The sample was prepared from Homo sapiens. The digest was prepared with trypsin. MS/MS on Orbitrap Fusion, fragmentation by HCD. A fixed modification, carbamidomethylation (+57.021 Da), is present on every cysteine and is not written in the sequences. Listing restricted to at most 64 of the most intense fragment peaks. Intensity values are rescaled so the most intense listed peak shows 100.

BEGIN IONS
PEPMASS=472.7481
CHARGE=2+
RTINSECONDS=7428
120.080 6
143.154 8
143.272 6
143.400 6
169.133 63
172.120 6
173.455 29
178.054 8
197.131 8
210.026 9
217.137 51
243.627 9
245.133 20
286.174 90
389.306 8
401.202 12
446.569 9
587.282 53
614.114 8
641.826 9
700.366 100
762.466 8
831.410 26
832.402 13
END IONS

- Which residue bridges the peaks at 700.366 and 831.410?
  The separation is 131.044, consistent with methionine (M) at residue mass 131.040.

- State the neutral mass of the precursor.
  It is 943.482 Da, since (m/z − 1.00728) × 2 gives that value.

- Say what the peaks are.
  286.174: y2, 401.202: y3, 587.282: y4, 700.366: y5, 831.410: y6, 245.133: b2, 217.137: a2

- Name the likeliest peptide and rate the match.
  * LMIWDTR[Label:13C(6)15N(4)] | fairly high

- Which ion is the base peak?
  The ion at m/z 700.366 is y5, corresponding to the last 5 residues (IWDTR), charge 1+.